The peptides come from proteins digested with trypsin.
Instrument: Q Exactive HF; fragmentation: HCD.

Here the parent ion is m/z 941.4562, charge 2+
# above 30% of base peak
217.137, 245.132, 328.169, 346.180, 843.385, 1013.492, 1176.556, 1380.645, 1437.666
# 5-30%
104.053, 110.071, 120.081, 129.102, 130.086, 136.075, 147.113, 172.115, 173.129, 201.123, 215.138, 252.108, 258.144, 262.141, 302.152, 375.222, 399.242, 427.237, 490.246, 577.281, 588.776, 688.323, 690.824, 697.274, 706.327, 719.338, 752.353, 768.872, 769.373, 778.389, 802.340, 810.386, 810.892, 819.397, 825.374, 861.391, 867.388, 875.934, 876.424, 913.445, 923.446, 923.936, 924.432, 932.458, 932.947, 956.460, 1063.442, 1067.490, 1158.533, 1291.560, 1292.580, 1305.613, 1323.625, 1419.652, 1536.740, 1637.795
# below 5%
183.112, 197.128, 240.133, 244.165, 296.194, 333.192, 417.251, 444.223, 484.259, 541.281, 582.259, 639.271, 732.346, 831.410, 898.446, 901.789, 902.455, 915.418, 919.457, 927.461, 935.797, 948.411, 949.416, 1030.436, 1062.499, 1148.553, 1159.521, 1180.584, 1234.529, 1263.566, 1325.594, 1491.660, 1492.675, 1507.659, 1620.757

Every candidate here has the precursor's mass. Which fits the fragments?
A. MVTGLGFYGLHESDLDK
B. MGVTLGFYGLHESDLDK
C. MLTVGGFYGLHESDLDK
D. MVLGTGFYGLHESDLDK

C, that is, MLTVGGFYGLHESDLDK.

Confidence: 0.99
Fragment matches:
- y1, 147.11
- y2, 262.14
- y3, 375.22
- y4, 490.25
- y5, 577.28
- y6, 706.33
- y7, 843.39
- y8, 956.46
- y9, 1013.49
- y10, 1176.56
- y10²⁺, 588.78
- y11, 1323.63
- y12, 1380.65
- y12²⁺, 690.82
- y13, 1437.67
- y13²⁺, 719.34
- y14, 1536.74
- y14²⁺, 768.87
- y15, 1637.80
- y15²⁺, 819.40
- y16²⁺, 875.93
- b2, 245.13
- b3, 346.18
- b12, 1305.61
- b15, 1620.76
- b15²⁺, 810.89
- y1-H2O, 129.10
- y1-NH3, 130.09
- y6-H2O, 688.32
- y7-H2O, 825.37
- y10-H2O, 1158.53
- y10-NH3, 1159.52
- y13-H2O, 1419.65
- y15-H2O²⁺, 810.39
- b3-H2O, 328.17
- b4-H2O, 427.24
- b5-H2O, 484.26
- b6-H2O, 541.28
- a2, 217.14
- precursor-H2O²⁺, 932.46
- precursor-NH3²⁺, 932.95
- internal-TV-CO, 173.13
- internal-TV-H2O, 183.11
- internal-LT-H2O, 197.13
- internal-TV, 201.12
- internal-LT, 215.14
- internal-TVG-H2O, 240.13
- internal-TVG, 258.14
- imm. M, 104.05
- imm. H, 110.07
- imm. F, 120.08
- imm. Y, 136.08
- y14²⁺ isotope, 769.37